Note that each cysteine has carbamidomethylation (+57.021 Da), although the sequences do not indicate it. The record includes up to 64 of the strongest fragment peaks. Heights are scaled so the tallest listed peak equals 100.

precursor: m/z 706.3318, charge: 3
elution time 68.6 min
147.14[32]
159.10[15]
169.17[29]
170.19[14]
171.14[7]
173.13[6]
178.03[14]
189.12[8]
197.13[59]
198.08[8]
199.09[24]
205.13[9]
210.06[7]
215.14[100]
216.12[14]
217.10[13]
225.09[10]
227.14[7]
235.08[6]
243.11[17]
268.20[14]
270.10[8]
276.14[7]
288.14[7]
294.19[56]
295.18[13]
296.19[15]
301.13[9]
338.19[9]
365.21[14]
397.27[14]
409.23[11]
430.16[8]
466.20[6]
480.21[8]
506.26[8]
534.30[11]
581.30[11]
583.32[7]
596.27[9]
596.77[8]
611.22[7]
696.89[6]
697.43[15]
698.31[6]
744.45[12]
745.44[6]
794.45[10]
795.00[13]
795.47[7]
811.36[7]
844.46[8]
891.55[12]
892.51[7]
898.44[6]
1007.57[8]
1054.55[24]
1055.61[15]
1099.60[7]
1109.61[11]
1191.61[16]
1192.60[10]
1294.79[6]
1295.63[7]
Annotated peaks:
147.14  y1
205.13  y3^2+
215.14  a2
225.09  b2-H2O
243.11  b2
276.14  y2-H2O
294.19  y2
296.19  b3-H2O
409.23  y3
480.21  y4
581.30  y5
596.27  y9^2+
744.45  y6
745.44  y6 isotope
794.45  y13^2+
891.55  y7
892.51  y7 isotope
1054.55  y8
1055.61  y8 isotope
1191.61  y9
1192.60  y9 isotope
Sequences that fit:
* EIASEPVAEHYFYTADFK	99%
Mods: none
Formula: C99H137N21O31
Calculated monoisotopic mass: 2115.9789 Da
Precursor error: -2.5 ppm
Matched intensity: 45%
Cleavages seen: 11 of 17
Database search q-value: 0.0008
Measured neutral mass: 2115.974 Da
Residues the ladder does not order: E1-I2, A3-E5, P6-E9

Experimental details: The enzyme used for digestion was trypsin. The data were collected using HCD fragmentation. Expect fragment mass errors of up to 0.5 m/z.